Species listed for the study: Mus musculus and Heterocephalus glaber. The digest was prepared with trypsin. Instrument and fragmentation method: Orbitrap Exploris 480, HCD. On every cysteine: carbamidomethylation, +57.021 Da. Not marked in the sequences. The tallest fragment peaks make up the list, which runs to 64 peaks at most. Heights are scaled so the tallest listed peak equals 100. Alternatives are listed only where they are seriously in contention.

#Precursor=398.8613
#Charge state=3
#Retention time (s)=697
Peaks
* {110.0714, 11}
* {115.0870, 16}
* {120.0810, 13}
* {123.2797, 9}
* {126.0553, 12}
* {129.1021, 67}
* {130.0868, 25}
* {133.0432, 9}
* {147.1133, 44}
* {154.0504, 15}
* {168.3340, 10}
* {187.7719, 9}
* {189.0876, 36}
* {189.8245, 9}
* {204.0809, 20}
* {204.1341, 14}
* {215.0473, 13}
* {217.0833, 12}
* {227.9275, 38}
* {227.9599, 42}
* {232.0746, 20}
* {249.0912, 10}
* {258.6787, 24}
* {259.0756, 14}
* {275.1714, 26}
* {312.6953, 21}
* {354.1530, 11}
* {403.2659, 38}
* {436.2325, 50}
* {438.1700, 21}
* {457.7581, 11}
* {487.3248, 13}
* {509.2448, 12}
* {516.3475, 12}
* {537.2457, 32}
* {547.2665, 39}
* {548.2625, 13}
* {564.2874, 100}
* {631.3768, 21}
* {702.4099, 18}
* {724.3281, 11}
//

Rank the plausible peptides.
SEM(+15.99)EADIKAGK
Match probability: 0.99

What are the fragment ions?
147.1133 y1; 204.1341 y2; 275.1714 y3; 403.2659 y4; 516.3475 y5; 258.6787 y5 2+; 631.3768 y6; 702.4099 y7; 217.0833 b2; 129.1021 y1-H2O; 130.0868 y1-NH3; 189.0876 a2